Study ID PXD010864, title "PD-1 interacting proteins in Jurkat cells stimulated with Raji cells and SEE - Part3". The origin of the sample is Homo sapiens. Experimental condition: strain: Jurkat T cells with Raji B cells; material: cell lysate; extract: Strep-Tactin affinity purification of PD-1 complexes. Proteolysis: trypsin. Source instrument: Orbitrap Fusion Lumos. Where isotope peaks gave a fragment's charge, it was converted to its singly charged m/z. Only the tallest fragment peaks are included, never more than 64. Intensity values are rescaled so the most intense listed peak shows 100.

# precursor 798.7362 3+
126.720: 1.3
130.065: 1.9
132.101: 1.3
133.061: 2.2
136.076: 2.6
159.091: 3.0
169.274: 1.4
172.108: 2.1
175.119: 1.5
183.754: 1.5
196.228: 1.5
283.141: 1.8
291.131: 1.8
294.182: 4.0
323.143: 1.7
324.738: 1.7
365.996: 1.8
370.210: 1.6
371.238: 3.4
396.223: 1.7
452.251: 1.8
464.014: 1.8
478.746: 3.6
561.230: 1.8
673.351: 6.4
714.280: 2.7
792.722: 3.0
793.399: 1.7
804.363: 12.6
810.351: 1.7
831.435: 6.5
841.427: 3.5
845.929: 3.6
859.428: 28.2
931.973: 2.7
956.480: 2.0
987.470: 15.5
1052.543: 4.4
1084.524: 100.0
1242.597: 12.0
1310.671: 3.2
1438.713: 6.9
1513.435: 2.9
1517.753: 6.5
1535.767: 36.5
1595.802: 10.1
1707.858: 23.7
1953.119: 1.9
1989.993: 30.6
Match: (+57.02)-KISSEAWPPVGTPPSSESEPVR
Confidence in the match: doubtful
Other possibilities: K(+57.02)ISSEAWPPVGTPPSSESEPVR (doubtful); KISSE(+57.02)AWPPVGTPPSSESEPVR (doubtful)
Observed mass: 2393.187 Da
Ion assignments for the first candidate:
126.720: 1.3 <?>
130.065: 1.9 <?>
132.101: 1.3 <?>
133.061: 2.2 <?>
136.076: 2.6 <?>
159.091: 3.0 <Imm-W>
169.274: 1.4 <?>
172.108: 2.1 <?>
175.119: 1.5 <y1>
183.754: 1.5 <?>
196.228: 1.5 <?>
283.141: 1.8 <?>
291.131: 1.8 <?>
294.182: 4.0 <int PPV>
323.143: 1.7 <?>
324.738: 1.7 <?>
365.996: 1.8 <?>
370.210: 1.6 <?>
371.238: 3.4 <y3>
396.223: 1.7 <?>
452.251: 1.8 <int PPVGT>
464.014: 1.8 <?>
478.746: 3.6 <b8²⁺>
561.230: 1.8 <?>
673.351: 6.4 <b6>
714.280: 2.7 <?>
792.722: 3.0 <?>
793.399: 1.7 <?>
804.363: 12.6 <?>
810.351: 1.7 <?>
831.435: 6.5 <a7>
841.427: 3.5 <?>
845.929: 3.6 <?>
859.428: 28.2 <b7>
931.973: 2.7 <?>
956.480: 2.0 <b8>
987.470: 15.5 <y9>
1052.543: 4.4 <?>
1084.524: 100.0 <y10>
1242.597: 12.0 <y12>
1310.671: 3.2 <b12>
1438.713: 6.9 <y14>
1513.435: 2.9 <?>
1517.753: 6.5 <y15-H2O>
1535.767: 36.5 <y15>
1595.802: 10.1 <?>
1707.858: 23.7 <?>
1953.119: 1.9 <?>
1989.993: 30.6 <?>